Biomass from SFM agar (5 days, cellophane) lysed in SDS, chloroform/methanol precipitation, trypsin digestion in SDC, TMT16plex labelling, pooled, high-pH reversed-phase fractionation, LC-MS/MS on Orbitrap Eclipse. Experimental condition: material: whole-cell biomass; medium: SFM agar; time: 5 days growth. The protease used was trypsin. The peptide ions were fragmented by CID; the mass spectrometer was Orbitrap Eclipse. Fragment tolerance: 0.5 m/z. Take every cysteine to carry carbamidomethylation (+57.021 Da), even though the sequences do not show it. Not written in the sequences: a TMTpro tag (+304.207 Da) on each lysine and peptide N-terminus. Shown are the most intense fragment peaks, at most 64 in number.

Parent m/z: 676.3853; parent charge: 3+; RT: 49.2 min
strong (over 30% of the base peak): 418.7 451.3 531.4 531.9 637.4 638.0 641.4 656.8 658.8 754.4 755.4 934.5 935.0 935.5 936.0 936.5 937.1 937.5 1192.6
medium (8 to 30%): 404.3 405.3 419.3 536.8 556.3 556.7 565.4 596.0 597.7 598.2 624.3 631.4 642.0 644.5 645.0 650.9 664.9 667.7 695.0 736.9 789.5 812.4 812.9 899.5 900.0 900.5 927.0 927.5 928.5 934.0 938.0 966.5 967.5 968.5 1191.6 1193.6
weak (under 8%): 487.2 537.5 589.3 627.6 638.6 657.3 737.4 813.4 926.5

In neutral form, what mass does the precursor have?
Result 2026.134 Da; calc: (m/z − 1.00728) × 3.

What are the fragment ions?
754.4	y7
966.5	y9 +PD
1191.6	y11 +PQ
812.9	y12^2 +K
404.3	b1 +V
934.0	b3 +KP
637.4	b6^2 +QPD
556.7	b11^3
755.4	y7 13C

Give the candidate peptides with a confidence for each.
VKPQPDAGAHGWR
Estimated confidence: very high, 99%

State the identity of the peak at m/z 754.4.
Identity of m/z 754.4: y7 - the last 7 residues (AGAHGWR), charge 1+.